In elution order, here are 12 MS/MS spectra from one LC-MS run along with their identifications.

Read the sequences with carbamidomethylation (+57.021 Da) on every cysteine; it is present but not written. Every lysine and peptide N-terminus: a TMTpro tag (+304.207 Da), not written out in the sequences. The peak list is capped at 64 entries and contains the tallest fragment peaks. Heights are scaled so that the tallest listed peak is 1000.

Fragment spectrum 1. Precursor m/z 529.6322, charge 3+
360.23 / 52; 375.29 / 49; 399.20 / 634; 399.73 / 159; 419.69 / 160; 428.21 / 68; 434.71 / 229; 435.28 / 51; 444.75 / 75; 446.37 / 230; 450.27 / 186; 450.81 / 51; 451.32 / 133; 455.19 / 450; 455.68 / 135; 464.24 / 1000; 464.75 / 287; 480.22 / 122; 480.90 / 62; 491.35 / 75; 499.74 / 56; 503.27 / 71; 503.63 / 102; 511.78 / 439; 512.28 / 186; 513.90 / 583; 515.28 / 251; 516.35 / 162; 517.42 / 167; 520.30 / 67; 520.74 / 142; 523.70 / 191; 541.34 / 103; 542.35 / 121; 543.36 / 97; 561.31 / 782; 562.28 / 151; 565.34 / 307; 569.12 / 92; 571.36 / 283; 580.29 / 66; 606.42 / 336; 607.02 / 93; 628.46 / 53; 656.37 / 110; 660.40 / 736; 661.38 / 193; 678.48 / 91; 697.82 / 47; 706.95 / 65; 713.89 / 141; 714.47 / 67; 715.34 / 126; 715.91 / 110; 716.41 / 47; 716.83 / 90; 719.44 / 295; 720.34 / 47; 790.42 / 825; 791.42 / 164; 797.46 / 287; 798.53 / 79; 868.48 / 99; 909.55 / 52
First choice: ETALAHVDAVTR (confidence 99%)
PTMs: only the fixed ones
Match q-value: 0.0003
Organism: Streptomyces formicae
Peak assignments:
y3: 375.29
y4: 446.37
y5: 561.31
y6: 660.40
y7: 797.46
y7(2+): 399.20
y8: 868.48
y8(2+): 434.71
y9(2+): 491.35
b3: 606.42
b4: 719.44
b5: 790.42
b6(2+): 464.24
b7(2+): 513.90
b8(2+): 571.36
b9(2+): 607.02
b10(2+): 656.37
b11(2+): 706.95
y4-H2O: 428.21
b6-H2O: 909.55
precursor-H2O(3+): 523.70
y5 isotope: 562.28
y6 isotope: 661.38
b4 isotope: 720.34
b5 isotope: 791.42
y7 isotope: 798.53

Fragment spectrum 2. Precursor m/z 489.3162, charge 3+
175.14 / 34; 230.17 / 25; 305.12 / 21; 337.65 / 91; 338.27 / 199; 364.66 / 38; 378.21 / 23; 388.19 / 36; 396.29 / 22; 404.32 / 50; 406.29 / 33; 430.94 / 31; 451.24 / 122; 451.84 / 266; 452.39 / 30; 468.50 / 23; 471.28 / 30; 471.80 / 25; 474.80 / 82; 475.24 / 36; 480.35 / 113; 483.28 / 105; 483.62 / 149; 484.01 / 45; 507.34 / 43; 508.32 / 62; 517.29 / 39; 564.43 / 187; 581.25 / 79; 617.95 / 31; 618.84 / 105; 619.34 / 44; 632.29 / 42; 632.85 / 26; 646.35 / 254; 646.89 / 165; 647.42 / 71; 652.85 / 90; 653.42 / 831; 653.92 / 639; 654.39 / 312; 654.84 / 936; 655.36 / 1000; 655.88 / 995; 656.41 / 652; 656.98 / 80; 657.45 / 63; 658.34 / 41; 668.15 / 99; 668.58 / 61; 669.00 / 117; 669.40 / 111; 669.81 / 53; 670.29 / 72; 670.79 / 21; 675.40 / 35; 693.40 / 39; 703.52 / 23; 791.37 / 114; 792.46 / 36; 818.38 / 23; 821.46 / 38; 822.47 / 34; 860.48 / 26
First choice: VNRVELK (confidence 99%)
PTMs: only the fixed ones
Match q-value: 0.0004
Peak assignments:
y1: 451.24
y2: 564.43
y3: 693.40
y5(2+): 474.80
b1: 404.32
b3(2+): 337.65
b5(2+): 451.84
b6(2+): 508.32
y3-H2O: 675.40
a3: 646.35
precursor-H2O(3+): 483.62

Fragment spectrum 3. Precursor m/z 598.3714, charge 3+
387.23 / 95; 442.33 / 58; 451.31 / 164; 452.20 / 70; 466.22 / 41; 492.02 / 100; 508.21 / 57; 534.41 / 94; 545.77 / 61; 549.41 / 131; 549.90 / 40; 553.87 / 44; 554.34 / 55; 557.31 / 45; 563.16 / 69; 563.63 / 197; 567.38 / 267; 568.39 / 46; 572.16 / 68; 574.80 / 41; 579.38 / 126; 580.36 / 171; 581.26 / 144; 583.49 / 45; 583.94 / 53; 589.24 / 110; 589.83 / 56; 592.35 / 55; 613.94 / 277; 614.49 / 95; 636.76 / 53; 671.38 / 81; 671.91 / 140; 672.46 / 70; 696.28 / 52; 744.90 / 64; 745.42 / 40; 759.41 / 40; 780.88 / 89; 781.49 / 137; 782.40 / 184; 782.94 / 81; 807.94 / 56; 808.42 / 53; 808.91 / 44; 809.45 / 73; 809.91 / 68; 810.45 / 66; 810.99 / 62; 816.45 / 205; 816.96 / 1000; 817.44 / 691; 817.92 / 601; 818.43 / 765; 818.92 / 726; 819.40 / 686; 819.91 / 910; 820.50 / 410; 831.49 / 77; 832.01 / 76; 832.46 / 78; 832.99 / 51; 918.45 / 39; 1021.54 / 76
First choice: FDELTKK (confidence 90%)
PTMs: only the fixed ones
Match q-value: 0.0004
Organism: Streptomyces formicae
Peak assignments:
y1: 451.31
y5(2+): 613.94
y6(2+): 671.38
b2: 567.38
b3: 696.28
b4: 809.45
y4(2+) or b2-H2O: 549.41
b2 isotope: 568.39

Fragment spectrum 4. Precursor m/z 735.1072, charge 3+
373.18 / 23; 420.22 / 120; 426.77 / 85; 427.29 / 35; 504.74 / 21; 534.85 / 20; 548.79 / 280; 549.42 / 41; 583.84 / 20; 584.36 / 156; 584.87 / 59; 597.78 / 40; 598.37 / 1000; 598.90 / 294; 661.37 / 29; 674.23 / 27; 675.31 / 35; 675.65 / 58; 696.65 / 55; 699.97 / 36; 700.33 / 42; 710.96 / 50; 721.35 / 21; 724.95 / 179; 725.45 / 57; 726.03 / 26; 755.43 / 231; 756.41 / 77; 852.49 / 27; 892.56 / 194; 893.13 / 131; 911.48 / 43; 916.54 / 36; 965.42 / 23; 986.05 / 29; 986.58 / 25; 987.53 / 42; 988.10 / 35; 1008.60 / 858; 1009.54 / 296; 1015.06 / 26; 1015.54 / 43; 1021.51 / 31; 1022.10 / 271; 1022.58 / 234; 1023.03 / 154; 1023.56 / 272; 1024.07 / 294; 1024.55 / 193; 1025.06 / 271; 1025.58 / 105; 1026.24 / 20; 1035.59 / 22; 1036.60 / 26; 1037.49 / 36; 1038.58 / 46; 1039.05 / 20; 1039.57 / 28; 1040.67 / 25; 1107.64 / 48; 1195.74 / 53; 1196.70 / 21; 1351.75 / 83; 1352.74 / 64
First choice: DKPFVPGVPVGEVVR (confidence 99%)
PTMs: only the fixed ones
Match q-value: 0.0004
Organism: Streptomyces formicae
Peak assignments:
y3: 373.18
y7: 755.43
y9: 911.48
y10: 1008.60
y10(2+): 504.74
y11: 1107.64
y13: 1351.75
y14(2+): 892.56
b1: 420.22
b2: 852.49
b2(2+): 426.77
b4(2+): 548.79
b5: 1195.74
b5(2+): 598.37
b7(2+): 675.65
b8(2+): 724.95
b14(2+): 1015.06
y7 isotope: 756.41
y10 isotope: 1009.54
b5 isotope: 1196.70
y13 isotope: 1352.74

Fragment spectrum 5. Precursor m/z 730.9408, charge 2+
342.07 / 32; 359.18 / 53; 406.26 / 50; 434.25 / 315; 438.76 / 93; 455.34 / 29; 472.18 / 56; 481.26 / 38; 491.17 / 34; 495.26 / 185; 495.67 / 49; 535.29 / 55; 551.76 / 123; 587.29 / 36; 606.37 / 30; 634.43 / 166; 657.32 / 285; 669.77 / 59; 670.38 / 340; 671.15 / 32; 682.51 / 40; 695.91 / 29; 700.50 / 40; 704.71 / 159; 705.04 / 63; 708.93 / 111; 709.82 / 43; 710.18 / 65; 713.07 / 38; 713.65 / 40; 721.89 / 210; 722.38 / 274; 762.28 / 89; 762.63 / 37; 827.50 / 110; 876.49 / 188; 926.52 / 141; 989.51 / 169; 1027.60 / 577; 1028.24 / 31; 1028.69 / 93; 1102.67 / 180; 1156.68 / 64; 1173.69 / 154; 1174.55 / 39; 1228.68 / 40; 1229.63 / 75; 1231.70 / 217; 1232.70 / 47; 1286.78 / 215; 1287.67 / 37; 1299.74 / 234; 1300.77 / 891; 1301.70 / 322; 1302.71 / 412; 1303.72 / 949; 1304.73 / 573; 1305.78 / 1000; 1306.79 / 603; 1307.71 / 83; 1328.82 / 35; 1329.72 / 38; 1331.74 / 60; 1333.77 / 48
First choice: ETVQNILALR (confidence 99%)
PTMs: only the fixed ones
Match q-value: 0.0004
Organism: Streptomyces formicae
Peak assignments:
y3: 359.18
y7: 827.50
y8: 926.52
y9: 1027.60
b1: 434.25
b2: 535.29
b3: 634.43
b5: 876.49
b6: 989.51
b7: 1102.67
b8: 1173.69
b9: 1286.78
y4-NH3: 455.34
y6-NH3: 682.51
b8-NH3: 1156.68
a1: 406.26
a3: 606.37
precursor-H2O(2+): 721.89
b8 isotope: 1174.55
b9 isotope: 1287.67

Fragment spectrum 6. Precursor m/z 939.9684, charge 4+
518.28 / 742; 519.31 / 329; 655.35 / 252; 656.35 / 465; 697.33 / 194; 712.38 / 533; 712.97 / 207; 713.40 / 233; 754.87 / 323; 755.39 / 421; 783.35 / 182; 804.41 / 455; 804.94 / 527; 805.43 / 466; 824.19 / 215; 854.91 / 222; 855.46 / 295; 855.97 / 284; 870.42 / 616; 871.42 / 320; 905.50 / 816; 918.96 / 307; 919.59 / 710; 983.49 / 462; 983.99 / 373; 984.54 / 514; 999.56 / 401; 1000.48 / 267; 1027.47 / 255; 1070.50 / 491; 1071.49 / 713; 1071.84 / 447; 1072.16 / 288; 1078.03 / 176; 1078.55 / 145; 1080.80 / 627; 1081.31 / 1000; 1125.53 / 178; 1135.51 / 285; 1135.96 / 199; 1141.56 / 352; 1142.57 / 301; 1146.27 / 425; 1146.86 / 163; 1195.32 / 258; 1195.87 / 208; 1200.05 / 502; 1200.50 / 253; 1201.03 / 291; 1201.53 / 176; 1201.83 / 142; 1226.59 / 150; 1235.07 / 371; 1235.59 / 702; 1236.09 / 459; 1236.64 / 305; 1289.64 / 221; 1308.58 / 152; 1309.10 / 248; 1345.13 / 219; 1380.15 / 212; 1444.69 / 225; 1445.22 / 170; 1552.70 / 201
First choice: EVPVTRPYFDVTQESTDEAFAAESAGHPVFR (confidence 99%)
PTMs: only the fixed ones
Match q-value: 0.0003
Organism: Streptomyces formicae
Peak assignments:
y4: 518.28
y5: 655.35
y6: 712.38
y7: 783.35
y8: 870.42
y9: 999.56
y10: 1070.50
y11: 1141.56
b9(2+): 697.33
b10(2+): 755.39
b11(2+): 804.41
b12(2+): 855.46
b13(2+): 918.96
b14(2+): 983.49
b15(2+): 1027.47
b16(2+): 1078.03
b17(2+): 1135.51
b18(2+): 1200.05
b19(2+): 1235.59
b20(2+): 1309.10
b22(2+): 1380.15
b23(2+): 1444.69
b27(3+): 1080.80
b19-NH3(2+) or b19-H2O(2+): 1226.59
y4 isotope: 519.31
y8 isotope: 871.42
y9 isotope: 1000.48
y11 isotope: 1142.57

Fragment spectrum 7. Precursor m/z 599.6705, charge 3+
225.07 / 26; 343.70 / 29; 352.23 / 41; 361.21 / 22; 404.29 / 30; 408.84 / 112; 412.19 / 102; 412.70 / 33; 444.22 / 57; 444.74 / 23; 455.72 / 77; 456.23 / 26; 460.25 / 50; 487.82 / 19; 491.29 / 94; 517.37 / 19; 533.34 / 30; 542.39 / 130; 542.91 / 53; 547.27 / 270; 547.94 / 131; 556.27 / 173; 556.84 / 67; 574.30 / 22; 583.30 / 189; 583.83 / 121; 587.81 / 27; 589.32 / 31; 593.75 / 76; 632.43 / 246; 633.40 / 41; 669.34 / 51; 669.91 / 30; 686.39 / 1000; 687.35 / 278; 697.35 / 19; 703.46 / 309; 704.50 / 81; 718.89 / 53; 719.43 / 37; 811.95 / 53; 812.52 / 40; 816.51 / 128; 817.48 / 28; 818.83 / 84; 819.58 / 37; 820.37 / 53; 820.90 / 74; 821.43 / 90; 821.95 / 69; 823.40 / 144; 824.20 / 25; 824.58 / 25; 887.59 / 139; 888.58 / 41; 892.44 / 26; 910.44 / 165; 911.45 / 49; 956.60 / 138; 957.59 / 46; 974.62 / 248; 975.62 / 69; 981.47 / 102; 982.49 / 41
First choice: VLDALASHPEVWR (confidence 99%)
PTMs: only the fixed ones
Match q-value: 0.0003
Organism: Streptomyces formicae
Peak assignments:
y2: 361.21
y3: 460.25
y4: 589.32
y5: 686.39
y6: 823.40
y6(2+): 412.19
y7: 910.44
y7(2+): 455.72
y8: 981.47
y8(2+): 491.29
y9(2+): 547.94
y10(2+): 583.30
b1: 404.29
b2: 517.37
b3: 632.43
b4: 703.46
b5: 816.51
b5(2+): 408.84
b6: 887.59
b7: 974.62
b8(2+): 556.27
b11(2+): 718.89
b12(2+): 811.95
y7-H2O: 892.44
b7-H2O: 956.60
b3 isotope: 633.40
y5 isotope: 687.35
b4 isotope: 704.50
b5 isotope: 817.48
b6 isotope: 888.58
y7 isotope: 911.45
b7-H2O isotope: 957.59
b7 isotope: 975.62
y8 isotope: 982.49

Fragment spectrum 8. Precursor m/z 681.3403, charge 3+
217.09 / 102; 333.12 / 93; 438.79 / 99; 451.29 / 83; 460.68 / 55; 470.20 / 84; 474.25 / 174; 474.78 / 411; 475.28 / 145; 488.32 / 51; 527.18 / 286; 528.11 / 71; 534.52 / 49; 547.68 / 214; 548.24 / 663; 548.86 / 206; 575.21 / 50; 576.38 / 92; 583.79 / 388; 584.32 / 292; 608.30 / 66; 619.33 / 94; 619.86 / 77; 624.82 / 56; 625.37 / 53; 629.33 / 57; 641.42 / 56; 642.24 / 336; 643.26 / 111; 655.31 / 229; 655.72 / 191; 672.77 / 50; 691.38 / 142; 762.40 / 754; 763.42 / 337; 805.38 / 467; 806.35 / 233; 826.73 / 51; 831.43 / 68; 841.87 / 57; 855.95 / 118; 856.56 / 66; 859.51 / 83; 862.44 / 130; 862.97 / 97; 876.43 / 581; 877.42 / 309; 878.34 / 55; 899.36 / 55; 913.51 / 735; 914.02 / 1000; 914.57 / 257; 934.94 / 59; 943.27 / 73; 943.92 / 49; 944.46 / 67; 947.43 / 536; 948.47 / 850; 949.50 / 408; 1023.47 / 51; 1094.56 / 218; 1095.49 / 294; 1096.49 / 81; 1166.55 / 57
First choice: ASLDAWFAAYDGHSAR (confidence 99%)
PTMs: only the fixed ones
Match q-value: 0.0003
Organism: Streptomyces formicae
Peak assignments:
y3: 333.12
y4: 470.20
y5: 527.18
y6: 642.24
y7: 805.38
y8: 876.43
y8(2+): 438.79
y9: 947.43
y9(2+): 474.25
y10: 1094.56
y10(2+): 547.68
y12(3+): 451.29
b3: 576.38
b4: 691.38
b5: 762.40
b6: 948.47
b7: 1095.49
b8: 1166.55
b8(2+): 583.79
b9(2+): 619.33
b14(2+): 899.36
b15(2+): 934.94
y5 isotope: 528.11
y6 isotope: 643.26
b5 isotope: 763.42
y7 isotope: 806.35
y8 isotope: 877.42
b6 isotope: 949.50
b7 isotope: 1096.49

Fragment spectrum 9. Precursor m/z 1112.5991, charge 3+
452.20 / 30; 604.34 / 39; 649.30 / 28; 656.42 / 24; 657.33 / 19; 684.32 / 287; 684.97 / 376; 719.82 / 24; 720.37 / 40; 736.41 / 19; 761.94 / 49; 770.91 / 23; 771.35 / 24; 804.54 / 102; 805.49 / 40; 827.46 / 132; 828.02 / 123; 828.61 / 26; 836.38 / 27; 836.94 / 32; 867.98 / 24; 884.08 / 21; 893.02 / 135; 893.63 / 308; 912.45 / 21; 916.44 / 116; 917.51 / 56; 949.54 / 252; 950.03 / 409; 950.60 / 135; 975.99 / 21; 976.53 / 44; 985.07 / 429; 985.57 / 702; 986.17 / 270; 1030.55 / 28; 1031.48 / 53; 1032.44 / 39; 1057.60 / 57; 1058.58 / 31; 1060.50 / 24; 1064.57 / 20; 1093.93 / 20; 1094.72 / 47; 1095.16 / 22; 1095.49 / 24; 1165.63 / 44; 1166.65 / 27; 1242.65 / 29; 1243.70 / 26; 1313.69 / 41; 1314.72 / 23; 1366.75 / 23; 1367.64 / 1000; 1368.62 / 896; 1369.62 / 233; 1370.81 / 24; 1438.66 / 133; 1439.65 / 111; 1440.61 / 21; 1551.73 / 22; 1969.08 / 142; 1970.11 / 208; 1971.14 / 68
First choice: WITVGPVGQAGTSILLAPPAADPGITEDER (confidence 90%)
PTMs: only the fixed ones
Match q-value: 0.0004
Organism: Streptomyces formicae
Peak assignments:
y5: 649.30
y8: 916.44
y9: 1031.48
y13: 1367.64
y13(2+): 684.32
y14: 1438.66
y14(2+): 719.82
y15: 1551.73
y28(2+): 1366.75
b2: 604.34
b4: 804.54
b7: 1057.60
b9: 1242.65
b10: 1313.69
b11: 1370.81
b15(2+): 893.02
b16(2+): 950.03
b17: 1969.08
b17(2+): 985.57
b15-H2O(2+): 884.08
b17-H2O(2+): 975.99
b4 isotope: 805.49
y8 isotope: 917.51
y9 isotope: 1032.44
b7 isotope: 1058.58
b9 isotope: 1243.70
b10 isotope: 1314.72
y13 isotope: 1368.62
y14 isotope: 1439.65
b17 isotope: 1970.11

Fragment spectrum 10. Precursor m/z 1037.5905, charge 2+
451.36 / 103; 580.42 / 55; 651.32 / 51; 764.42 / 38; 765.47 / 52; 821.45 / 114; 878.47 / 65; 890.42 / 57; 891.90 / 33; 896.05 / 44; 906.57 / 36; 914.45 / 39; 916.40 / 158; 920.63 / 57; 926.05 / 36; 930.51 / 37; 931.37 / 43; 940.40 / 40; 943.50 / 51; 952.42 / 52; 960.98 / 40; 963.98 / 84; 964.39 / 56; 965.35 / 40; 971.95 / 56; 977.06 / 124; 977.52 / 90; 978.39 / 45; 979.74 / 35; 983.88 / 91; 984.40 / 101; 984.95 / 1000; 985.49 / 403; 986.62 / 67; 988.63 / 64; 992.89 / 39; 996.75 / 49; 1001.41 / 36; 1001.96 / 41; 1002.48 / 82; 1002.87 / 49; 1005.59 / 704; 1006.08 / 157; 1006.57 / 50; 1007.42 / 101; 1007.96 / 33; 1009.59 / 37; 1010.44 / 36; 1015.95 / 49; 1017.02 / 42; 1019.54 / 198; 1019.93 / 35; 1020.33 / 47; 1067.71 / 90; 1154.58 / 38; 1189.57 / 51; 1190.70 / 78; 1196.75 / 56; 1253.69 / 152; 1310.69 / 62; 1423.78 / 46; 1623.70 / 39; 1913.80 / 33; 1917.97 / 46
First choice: AM(ox)ELLEFVGLAEK (confidence 90%)
PTMs: oxidation on M2
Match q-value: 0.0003
Organism: Streptomyces formicae
Peak assignments:
y1: 451.36
y2: 580.42
y3: 651.32
y4: 764.42
y5: 821.45
y6: 920.63
y7: 1067.71
y8: 1196.75
b4: 765.47
b5: 878.47
b6: 1007.42
b7: 1154.58
b8: 1253.69
b9: 1310.69
b10: 1423.78

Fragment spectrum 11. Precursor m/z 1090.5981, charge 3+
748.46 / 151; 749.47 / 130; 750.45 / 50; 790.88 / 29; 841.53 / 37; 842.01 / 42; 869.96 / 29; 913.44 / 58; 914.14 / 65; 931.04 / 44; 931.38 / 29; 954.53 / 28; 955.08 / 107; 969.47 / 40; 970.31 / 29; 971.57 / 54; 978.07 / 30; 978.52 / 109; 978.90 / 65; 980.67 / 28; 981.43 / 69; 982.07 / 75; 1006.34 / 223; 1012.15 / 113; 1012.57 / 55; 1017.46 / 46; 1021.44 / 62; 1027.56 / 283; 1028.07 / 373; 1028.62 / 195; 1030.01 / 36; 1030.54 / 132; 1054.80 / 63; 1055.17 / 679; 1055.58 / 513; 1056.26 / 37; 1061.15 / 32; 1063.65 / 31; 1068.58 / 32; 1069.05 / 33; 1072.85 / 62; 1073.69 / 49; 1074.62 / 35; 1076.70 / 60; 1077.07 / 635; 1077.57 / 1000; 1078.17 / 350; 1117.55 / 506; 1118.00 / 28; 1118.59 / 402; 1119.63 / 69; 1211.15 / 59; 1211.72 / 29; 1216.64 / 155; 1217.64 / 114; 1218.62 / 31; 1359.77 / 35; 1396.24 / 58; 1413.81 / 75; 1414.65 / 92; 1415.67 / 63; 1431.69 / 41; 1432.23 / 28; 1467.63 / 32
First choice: QKDSATEVLTGSDLVPGLADALAATFA (confidence 90%)
PTMs: only the fixed ones
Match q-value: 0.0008
Organism: Streptomyces formicae
Peak assignments:
y12: 1117.55
y13: 1216.64
b3: 980.67
b14(2+): 1028.07
b15(2+): 1077.57
y13 isotope: 1217.64

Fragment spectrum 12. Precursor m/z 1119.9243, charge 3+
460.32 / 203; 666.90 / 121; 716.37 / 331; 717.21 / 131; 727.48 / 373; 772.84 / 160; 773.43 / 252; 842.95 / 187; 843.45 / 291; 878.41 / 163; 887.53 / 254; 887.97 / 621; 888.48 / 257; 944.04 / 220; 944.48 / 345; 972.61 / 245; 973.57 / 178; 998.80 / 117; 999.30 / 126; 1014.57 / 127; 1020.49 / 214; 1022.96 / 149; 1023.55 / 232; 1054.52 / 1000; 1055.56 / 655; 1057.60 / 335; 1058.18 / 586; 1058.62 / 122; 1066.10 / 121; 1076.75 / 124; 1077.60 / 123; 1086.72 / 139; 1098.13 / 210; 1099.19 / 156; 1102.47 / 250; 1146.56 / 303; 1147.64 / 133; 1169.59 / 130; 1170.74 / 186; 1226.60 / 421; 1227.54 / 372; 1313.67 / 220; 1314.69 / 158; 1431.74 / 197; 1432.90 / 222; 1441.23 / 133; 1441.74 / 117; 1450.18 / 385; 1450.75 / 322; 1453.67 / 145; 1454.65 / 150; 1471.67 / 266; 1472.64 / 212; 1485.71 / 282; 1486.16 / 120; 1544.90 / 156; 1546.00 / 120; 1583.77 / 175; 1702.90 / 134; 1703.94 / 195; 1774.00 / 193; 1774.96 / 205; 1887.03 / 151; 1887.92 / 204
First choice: GELGGLTTIGEVLSAALGTSGDPDDPAVATLR (confidence 90%)
PTMs: only the fixed ones
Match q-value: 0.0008
Organism: Streptomyces formicae
Peak assignments:
y4: 460.32
y7: 727.48
y10: 1054.52
y11: 1169.59
y12: 1226.60
y13: 1313.67
y15: 1471.67
b9: 1146.56
b11(2+): 666.90
b12: 1431.74
b12(2+): 716.37
b13: 1544.90
b15: 1702.90
b16: 1774.00
b16(2+): 887.97
b17: 1887.03
b17(2+): 944.48
b18(2+): 972.61
b19(2+): 1023.55
b28(2+): 1450.18
b29(2+): 1485.71
y15-H2O: 1453.67
y15-NH3: 1454.65
b20-H2O(2+): 1057.60
y10 isotope: 1055.56
b9 isotope: 1147.64
y12 isotope: 1227.54
y15 isotope: 1472.64
b13 isotope: 1546.00
b16 isotope: 1774.96
b17 isotope: 1887.92

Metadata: Organism of origin: Streptomyces formicae. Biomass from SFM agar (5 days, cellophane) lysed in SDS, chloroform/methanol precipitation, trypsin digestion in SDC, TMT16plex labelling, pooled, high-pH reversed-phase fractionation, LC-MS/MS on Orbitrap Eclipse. Recorded for this sample: material: whole-cell biomass; medium: SFM agar; time: 5 days growth. The peptides result from digestion with trypsin. The peptide ions were fragmented by CID; the mass spectrometer was Orbitrap Eclipse. Fragment masses are of low resolution, good to about 0.5 m/z.